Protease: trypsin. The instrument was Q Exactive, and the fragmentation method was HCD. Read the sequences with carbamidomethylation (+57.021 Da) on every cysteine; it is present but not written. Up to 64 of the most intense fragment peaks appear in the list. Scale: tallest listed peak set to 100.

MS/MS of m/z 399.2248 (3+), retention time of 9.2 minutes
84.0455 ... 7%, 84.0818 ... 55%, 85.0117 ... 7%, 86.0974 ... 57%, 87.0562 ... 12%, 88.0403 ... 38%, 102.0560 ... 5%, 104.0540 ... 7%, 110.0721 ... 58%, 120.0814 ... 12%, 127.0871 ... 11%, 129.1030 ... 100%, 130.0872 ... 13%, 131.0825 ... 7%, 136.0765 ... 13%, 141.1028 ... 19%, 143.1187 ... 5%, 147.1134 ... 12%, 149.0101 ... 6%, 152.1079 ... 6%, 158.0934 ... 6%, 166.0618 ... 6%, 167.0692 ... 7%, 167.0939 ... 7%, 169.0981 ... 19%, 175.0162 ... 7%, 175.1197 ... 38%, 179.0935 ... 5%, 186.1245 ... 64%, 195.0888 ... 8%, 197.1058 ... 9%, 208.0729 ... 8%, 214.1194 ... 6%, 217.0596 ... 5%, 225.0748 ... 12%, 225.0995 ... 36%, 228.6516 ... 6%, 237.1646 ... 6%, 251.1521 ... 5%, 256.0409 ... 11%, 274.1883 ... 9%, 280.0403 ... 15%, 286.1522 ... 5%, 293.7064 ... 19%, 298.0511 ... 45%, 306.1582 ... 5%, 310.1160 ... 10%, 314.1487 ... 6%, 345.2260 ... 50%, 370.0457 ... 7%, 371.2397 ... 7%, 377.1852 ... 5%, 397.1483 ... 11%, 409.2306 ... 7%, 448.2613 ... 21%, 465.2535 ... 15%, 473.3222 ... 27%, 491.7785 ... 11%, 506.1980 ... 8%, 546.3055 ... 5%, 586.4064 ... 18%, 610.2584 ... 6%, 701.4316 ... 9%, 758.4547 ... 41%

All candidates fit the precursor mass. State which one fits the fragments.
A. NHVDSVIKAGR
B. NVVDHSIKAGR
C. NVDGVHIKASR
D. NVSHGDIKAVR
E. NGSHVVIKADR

Answer: D

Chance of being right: 0.99
Fragment ions: {"175.1197": "y1", "274.1883": "y2", "345.2260": "y3", "473.3222": "y4", "237.1646": "y4²⁺", "586.4064": "y5", "293.7064": "y5²⁺", "701.4316": "y6", "758.4547": "y7", "448.2613": "y8²⁺", "491.7785": "y9²⁺", "214.1194": "b2", "610.2584": "b6", "158.0934": "y1-NH3", "228.6516": "y4-NH3²⁺", "87.0562": "a1", "186.1245": "a2", "167.0939": "internal HG-CO", "195.0888": "internal HG", "197.1058": "internal SH-CO", "225.0995": "internal SH", "310.1160": "internal HGD", "397.1483": "internal SHGD", "84.0818": "imm(K-NH3)", "86.0974": "imm(L/I)", "88.0403": "imm(D)", "110.0721": "imm(H)"}